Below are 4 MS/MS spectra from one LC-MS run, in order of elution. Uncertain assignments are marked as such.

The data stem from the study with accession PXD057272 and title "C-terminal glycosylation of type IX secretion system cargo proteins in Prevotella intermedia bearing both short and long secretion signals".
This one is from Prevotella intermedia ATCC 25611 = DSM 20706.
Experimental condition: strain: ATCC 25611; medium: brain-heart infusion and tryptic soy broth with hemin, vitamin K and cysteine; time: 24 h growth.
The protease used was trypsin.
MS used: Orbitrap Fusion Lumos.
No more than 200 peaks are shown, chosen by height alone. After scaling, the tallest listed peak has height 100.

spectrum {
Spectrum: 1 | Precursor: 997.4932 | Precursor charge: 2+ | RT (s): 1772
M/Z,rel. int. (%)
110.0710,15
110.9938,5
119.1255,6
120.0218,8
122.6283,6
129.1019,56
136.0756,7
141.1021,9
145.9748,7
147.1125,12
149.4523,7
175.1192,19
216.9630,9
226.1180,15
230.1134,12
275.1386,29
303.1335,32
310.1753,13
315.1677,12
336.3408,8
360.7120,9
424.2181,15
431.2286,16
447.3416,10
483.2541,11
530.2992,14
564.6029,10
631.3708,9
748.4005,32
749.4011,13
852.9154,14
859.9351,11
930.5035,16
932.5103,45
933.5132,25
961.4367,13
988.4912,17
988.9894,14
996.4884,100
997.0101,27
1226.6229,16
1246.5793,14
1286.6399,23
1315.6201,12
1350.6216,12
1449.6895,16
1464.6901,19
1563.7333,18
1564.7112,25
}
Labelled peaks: 147.1125 = y1; 310.1753 = y2; 424.2181 = y3; 748.4005 = y6; 1464.6901 = y12; 303.1335 = b2; 431.2286 = b3; 530.2992 = b4; 1246.5793 = b10; 129.1019 = y1-H2O; 275.1386 = a2; 988.4912 = precursor-H2O(2+); 136.0756 = imm Y; 749.4011 = y6 isotope; 988.9894 = precursor-H2O(2+) isotope
Suggested sequence: [Delta:H(2)C(2)]-EFKVEC[Carbamidomethyl]NQGKPQVNYK
Assignment confidence: 40%
Competing matches: n/a

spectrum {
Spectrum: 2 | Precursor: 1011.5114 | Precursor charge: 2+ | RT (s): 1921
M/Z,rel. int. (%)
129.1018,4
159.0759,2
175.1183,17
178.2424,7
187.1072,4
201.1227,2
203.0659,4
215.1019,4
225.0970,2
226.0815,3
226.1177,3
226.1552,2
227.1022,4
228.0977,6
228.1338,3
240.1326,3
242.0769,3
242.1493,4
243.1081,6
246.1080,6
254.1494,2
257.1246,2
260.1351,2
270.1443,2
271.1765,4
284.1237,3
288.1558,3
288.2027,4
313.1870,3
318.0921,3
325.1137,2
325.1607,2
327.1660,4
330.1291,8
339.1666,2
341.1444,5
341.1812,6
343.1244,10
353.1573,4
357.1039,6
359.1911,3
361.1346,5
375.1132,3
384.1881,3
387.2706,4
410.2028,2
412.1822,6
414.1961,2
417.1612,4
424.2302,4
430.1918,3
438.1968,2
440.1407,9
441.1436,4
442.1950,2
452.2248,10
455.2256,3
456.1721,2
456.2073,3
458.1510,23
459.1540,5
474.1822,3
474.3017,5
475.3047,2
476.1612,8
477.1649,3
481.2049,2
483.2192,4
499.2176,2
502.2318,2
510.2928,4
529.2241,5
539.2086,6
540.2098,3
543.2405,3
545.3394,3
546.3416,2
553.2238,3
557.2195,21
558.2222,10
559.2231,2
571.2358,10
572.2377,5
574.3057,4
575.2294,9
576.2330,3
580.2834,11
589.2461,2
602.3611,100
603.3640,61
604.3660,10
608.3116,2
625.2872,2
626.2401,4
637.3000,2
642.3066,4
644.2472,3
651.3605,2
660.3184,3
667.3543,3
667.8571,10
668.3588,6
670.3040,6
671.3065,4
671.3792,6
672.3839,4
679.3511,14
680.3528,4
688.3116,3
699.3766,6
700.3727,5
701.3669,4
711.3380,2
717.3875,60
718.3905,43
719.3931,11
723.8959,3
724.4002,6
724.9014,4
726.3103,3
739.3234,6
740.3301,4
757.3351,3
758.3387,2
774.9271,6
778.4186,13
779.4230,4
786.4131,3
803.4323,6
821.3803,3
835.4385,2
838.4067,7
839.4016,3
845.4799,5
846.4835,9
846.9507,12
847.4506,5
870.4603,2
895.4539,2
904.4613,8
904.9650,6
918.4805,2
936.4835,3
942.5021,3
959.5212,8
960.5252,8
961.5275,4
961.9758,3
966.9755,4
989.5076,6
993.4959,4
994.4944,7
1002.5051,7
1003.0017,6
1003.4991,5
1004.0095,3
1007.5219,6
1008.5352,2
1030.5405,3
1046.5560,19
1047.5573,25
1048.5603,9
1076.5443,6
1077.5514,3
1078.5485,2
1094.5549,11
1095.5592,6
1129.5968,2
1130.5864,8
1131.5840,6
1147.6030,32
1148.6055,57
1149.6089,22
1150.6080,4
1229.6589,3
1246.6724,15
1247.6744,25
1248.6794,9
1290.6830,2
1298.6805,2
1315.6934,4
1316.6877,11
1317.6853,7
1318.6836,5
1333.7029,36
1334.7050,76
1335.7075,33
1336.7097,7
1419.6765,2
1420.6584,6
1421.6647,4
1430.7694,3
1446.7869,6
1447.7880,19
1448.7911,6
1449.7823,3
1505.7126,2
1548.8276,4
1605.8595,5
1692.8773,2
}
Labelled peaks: 175.1183 = y1; 288.2027 = y2; 387.2706 = y3; 474.3017 = y4; 545.3394 = y5; 602.3611 = y6; 717.3875 = y7; 845.4799 = y8; 959.5212 = y9; 1046.5560 = y10; 1147.6030 = y11; 574.3057 = y11(2+); 1246.6724 = y12; 1333.7029 = y13; 667.3543 = y13(2+); 1446.7869 = y14; 723.8959 = y14(2+); 215.1019 = b2; 330.1291 = b3; 417.1612 = b4; 474.1822 = b5; 575.2294 = b6; 688.3116 = b7; 271.1765 = y2-NH3; 699.3766 = y7-H2O; 942.5021 = y9-NH3; 1129.5968 = y11-H2O; 1130.5864 = y11-NH3; 1315.6934 = y13-H2O; 1316.6877 = y13-NH3; 895.4539 = y18-NH3(2+); 456.1721 = b5-H2O; 557.2195 = b6-H2O; 670.3040 = b7-H2O; 757.3351 = b8-H2O; 187.1072 = a2; 660.3184 = a7; 159.0759 = internal GT; 201.1227 = internal IS; 203.0659 = internal DS; 228.0977 = internal SGT-H2O; 246.1080 = internal SGT; 270.1443 = internal SVT-H2O; 288.1558 = internal SVT; 318.0921 = internal DDS; 359.1911 = internal SGTI; 361.1346 = internal DSGT; 375.1132 = internal DDSG; 475.3047 = y4 isotope; 546.3416 = y5 isotope; 558.2222 = b6-H2O isotope; 559.2231 = b6-H2O 2nd isotope; 576.2330 = b6 isotope; 603.3640 = y6 isotope; 604.3660 = y6 2nd isotope; 667.8571 = y13(2+) isotope; 668.3588 = y13(2+) 2nd isotope; 671.3065 = b7-H2O isotope; 718.3905 = y7 isotope; 719.3931 = y7 2nd isotope; 724.4002 = y14(2+) isotope; 724.9014 = y14(2+) 2nd isotope; 758.3387 = b8-H2O isotope; 846.4835 = y8 isotope; 960.5252 = y9 isotope; 961.5275 = y9 2nd isotope; 1047.5573 = y10 isotope; 1048.5603 = y10 2nd isotope; 1131.5840 = y11-NH3 isotope; 1148.6055 = y11 isotope; 1149.6089 = y11 2nd isotope; 1150.6080 = y11 3rd isotope; 1247.6744 = y12 isotope; 1248.6794 = y12 2nd isotope; 1317.6853 = y13-NH3 isotope; 1318.6836 = y13-NH3 2nd isotope; 1334.7050 = y13 isotope; 1335.7075 = y13 2nd isotope; 1336.7097 = y13 3rd isotope; 1447.7880 = y14 isotope; 1448.7911 = y14 2nd isotope; 1449.7823 = y14 3rd isotope
Suggested sequence: VDDSGTISVTSNKN[Deamidated]GASVLR as its M+1 isotope
Assignment confidence: 90%
Competing matches: n/a
Modified residues: deamidation on N14 | Theoretical neutral mass: 2020.0073 Da | Bond coverage: 18 of 19 | Organism: Prevotella intermedia

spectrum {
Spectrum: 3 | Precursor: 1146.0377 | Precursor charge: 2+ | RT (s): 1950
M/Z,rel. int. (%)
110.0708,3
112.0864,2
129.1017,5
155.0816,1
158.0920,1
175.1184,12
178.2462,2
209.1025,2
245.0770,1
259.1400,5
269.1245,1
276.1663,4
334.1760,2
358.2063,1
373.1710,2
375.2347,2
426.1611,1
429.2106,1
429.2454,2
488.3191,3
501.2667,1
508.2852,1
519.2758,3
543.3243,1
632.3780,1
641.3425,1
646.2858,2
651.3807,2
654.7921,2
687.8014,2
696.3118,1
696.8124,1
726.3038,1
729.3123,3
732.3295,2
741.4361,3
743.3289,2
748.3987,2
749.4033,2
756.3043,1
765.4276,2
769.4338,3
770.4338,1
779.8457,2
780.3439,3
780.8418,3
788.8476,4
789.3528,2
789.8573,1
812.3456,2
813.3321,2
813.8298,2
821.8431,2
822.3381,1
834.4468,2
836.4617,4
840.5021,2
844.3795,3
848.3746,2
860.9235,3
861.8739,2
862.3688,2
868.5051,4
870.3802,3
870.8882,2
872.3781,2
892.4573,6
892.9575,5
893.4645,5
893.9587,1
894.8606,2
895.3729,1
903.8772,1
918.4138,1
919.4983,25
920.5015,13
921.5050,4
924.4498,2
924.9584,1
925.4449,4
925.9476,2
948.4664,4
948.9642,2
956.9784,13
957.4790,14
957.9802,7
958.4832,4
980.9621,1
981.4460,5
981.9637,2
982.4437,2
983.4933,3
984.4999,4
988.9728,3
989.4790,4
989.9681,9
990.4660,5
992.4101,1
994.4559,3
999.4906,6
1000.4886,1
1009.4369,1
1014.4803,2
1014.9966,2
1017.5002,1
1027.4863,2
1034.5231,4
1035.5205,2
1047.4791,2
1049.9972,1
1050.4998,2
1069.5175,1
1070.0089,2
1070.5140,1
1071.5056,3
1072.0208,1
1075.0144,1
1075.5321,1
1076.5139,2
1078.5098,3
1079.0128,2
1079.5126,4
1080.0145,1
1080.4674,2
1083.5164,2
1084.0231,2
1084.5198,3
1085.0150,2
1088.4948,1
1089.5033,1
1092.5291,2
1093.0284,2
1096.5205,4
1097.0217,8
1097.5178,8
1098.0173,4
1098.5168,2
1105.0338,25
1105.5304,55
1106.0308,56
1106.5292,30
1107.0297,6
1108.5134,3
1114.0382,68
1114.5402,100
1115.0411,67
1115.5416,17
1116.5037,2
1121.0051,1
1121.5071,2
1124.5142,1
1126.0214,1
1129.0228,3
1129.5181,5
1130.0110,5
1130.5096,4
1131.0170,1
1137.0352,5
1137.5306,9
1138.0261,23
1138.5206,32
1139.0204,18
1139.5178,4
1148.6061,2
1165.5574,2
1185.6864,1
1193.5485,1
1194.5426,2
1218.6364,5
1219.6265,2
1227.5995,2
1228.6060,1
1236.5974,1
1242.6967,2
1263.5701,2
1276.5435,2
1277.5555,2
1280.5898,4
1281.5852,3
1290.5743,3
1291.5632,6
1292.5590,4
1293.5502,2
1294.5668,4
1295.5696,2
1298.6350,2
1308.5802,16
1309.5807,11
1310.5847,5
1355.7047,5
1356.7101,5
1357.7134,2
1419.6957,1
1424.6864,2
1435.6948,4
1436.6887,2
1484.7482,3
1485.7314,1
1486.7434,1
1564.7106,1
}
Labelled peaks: 175.1184 = y1; 276.1663 = y2; 375.2347 = y3; 488.3191 = y4; 651.3807 = y5; 765.4276 = y6; 836.4617 = y7; 983.4933 = y8; 1419.6957 = y12; 924.4498 = y15(2+); 988.9728 = y16(2+); 743.3289 = b6; 872.3781 = b7; 1009.4369 = b8; 1080.4674 = b9; 1193.5485 = b10; 1308.5802 = b11; 654.7921 = b11(2+); 158.0920 = y1-NH3; 259.1400 = y2-NH3; 358.2063 = y3-NH3; 748.3987 = y6-NH3; 919.4983 = y8-CH4SO; 1034.5231 = y9-CH4SO; 1355.7047 = y12-CH4SO; 1484.7482 = y13-CH4SO; 892.4573 = y15-CH4SO(2+); 956.9784 = y16-CH4SO(2+); 426.1611 = b4-H2O; 726.3038 = b6-NH3; 992.4101 = b8-NH3; 1290.5743 = b11-H2O; 1291.5632 = b11-NH3; 646.2858 = b11-NH3(2+); 812.3456 = b14-NH3(2+); 844.3795 = a7; 1165.5574 = a10; 1280.5898 = a11; 1114.0382 = precursor-CH4SO(2+); 1137.0352 = precursor-H2O(2+); 1137.5306 = precursor-NH3(2+); 110.0708 = imm H; 112.0864 = imm R-NH3; 892.9575 = y15-CH4SO(2+) isotope; 893.4645 = y15-CH4SO(2+) 2nd isotope; 893.9587 = y15-CH4SO(2+) 3rd isotope; 920.5015 = y8-CH4SO isotope; 921.5050 = y8-CH4SO 2nd isotope; 924.9584 = y15(2+) isotope; 957.4790 = y16-CH4SO(2+) isotope; 957.9802 = y16-CH4SO(2+) 2nd isotope; 958.4832 = y16-CH4SO(2+) 3rd isotope; 984.4999 = y8 isotope; 989.4790 = y16(2+) isotope; 1035.5205 = y9-CH4SO isotope; 1114.5402 = precursor-CH4SO(2+) isotope; 1115.0411 = precursor-CH4SO(2+) 2nd isotope; 1115.5416 = precursor-CH4SO(2+) 3rd isotope; 1138.0261 = precursor-NH3(2+) isotope; 1138.5206 = precursor-NH3(2+) 2nd isotope; 1139.0204 = precursor-NH3(2+) 3rd isotope; 1194.5426 = b10 isotope; 1281.5852 = a11 isotope; 1292.5590 = b11-NH3 isotope; 1309.5807 = b11 isotope; 1310.5847 = b11 2nd isotope; 1356.7101 = y12-CH4SO isotope; 1357.7134 = y12-CH4SO 2nd isotope
Suggested sequence: QADEE[Methyl]REHALDM[Oxidation]ANYLVTR
Assignment confidence: 45%
Competing matches: QADEERE[Methyl]HALDM[Oxidation]ANYLVTR (prob. 25%); QADE[Methyl]EREHALDM[Oxidation]ANYLVTR (prob. 15%)

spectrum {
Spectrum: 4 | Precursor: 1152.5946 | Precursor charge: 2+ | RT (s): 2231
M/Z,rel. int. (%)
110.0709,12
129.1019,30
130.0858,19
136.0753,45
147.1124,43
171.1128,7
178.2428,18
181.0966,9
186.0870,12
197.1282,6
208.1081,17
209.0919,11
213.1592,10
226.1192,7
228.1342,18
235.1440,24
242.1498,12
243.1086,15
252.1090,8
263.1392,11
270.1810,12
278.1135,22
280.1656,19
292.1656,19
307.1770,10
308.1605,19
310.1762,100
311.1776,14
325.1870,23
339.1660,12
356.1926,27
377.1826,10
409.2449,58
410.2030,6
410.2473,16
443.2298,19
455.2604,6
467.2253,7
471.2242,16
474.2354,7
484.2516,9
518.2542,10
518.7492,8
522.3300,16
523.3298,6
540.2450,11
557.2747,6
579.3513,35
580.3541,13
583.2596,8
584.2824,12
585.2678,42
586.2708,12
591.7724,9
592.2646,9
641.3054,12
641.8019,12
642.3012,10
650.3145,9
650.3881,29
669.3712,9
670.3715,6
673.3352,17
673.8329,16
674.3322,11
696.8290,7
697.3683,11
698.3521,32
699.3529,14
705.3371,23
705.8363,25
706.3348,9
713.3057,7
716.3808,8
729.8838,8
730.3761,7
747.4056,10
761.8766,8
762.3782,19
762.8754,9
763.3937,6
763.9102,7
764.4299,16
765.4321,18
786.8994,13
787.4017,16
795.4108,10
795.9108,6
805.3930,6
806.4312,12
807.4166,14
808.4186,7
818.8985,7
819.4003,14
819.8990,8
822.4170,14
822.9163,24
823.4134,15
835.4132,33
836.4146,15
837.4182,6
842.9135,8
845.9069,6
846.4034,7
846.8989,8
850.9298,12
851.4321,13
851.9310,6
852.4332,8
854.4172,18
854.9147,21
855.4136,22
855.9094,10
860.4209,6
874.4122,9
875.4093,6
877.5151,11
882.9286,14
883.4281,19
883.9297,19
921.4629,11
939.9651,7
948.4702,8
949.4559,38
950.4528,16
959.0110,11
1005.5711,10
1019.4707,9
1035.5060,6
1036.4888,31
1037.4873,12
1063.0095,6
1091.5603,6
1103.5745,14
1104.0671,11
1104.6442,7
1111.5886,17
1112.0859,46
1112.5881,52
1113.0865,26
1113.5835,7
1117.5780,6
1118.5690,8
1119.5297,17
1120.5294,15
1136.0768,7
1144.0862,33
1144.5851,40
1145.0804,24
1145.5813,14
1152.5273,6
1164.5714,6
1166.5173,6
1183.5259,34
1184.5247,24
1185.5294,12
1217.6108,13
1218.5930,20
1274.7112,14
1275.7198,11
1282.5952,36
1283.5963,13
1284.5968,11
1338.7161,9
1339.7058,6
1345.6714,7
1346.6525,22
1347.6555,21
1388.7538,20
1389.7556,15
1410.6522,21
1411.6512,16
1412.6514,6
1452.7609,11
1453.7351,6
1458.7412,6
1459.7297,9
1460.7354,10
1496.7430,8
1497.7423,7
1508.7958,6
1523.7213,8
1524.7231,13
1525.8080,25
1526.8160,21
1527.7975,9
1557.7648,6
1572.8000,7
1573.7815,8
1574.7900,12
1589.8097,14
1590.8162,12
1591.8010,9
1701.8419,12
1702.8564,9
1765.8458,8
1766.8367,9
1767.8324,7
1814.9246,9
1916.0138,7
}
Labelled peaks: 147.1124 = y1; 310.1762 = y2; 409.2449 = y3; 522.3300 = y4; 579.3513 = y5; 650.3881 = y6; 764.4299 = y7; 877.5151 = y8; 1005.5711 = y9; 1104.6442 = y10; 1338.7161 = y12; 1452.7609 = y13; 1589.8097 = y14; 795.4108 = y14(2+); 226.1192 = b2; 325.1870 = b3; 650.3145 = b11(2+); 948.4702 = b17(2+); 129.1019 = y1-H2O; 130.0858 = y1-NH3; 292.1656 = y2-H2O; 747.4056 = y7-NH3; 1274.7112 = y12-CH4SO; 1388.7538 = y13-CH4SO; 1525.8080 = y14-CH4SO; 1572.8000 = y14-NH3; 786.8994 = y14-NH3(2+); 1916.0138 = y17-CH4SO; 208.1081 = b2-H2O; 209.0919 = b2-NH3; 307.1770 = b3-H2O; 308.1605 = b3-NH3; 471.2242 = b4-NH3; 584.2824 = b5-H2O; 585.2678 = b5-NH3; 697.3683 = b6-H2O; 698.3521 = b6-NH3; 835.4132 = b7-NH3; 949.4559 = b8-NH3; 1035.5060 = b9-H2O; 1036.4888 = b9-NH3; 1183.5259 = b10-NH3; 591.7724 = b10-H2O(2+); 592.2646 = b10-NH3(2+); 1282.5952 = b11-NH3; 641.3054 = b11-H2O(2+); 1410.6522 = b12-NH3; 705.3371 = b12-H2O(2+); 1523.7213 = b13-NH3; 761.8766 = b13-H2O(2+); 818.8985 = b14-H2O(2+); 854.4172 = b15-H2O(2+); 1765.8458 = b16-NH3; 882.9286 = b16-H2O(2+); 883.4281 = b16-NH3(2+); 939.9651 = b17-NH3(2+); 1144.0862 = precursor-NH3(2+); 171.1128 = internal GI; 186.0870 = internal NA; 197.1282 = internal PV; 213.1592 = internal IV; 228.1342 = internal NI; 235.1440 = internal VY-CO; 242.1498 = internal QL; 243.1086 = internal NAG; 252.1090 = internal HN; 263.1392 = internal VY; 270.1810 = internal GIV; 278.1135 = internal YN; 356.1926 = internal QLN; 377.1826 = internal VYN; 455.2604 = internal VQLN; 474.2354 = internal PVYN; 110.0709 = imm H; 136.0753 = imm Y; 311.1776 = y2 isotope; 410.2473 = y3 isotope; 523.3298 = y4 isotope; 580.3541 = y5 isotope; 586.2708 = b5-NH3 isotope; 641.8019 = b11-H2O(2+) isotope; 642.3012 = b11-H2O(2+) 2nd isotope; 699.3529 = b6-NH3 isotope; 705.8363 = b12-H2O(2+) isotope; 706.3348 = b12-H2O(2+) 2nd isotope; 787.4017 = y14-NH3(2+) isotope; 795.9108 = y14(2+) isotope; 836.4146 = b7-NH3 isotope; 837.4182 = b7-NH3 2nd isotope; 854.9147 = b15-H2O(2+) isotope; 855.4136 = b15-H2O(2+) 2nd isotope; 855.9094 = b15-H2O(2+) 3rd isotope; 883.9297 = b16-NH3(2+) isotope; 950.4528 = b8-NH3 isotope; 1037.4873 = b9-NH3 isotope; 1144.5851 = precursor-NH3(2+) isotope; 1145.0804 = precursor-NH3(2+) 2nd isotope; 1145.5813 = precursor-NH3(2+) 3rd isotope; 1184.5247 = b10-NH3 isotope; 1185.5294 = b10-NH3 2nd isotope; 1275.7198 = y12-CH4SO isotope; 1283.5963 = b11-NH3 isotope; 1284.5968 = b11-NH3 2nd isotope; 1389.7556 = y13-CH4SO isotope; 1411.6512 = b12-NH3 isotope; 1412.6514 = b12-NH3 2nd isotope; 1524.7231 = b13-NH3 isotope; 1526.8160 = y14-CH4SO isotope; 1590.8162 = y14 isotope; 1766.8367 = b16-NH3 isotope; 1767.8324 = b16-NH3 2nd isotope
Suggested sequence: QPVYNIHNSM[Oxidation]VQLNAGIVYK
Assignment confidence: 99%
Competing matches: n/a
Modified residues: oxidation on M10 | Theoretical neutral mass: 2303.1732 Da | Bond coverage: 15 of 19 | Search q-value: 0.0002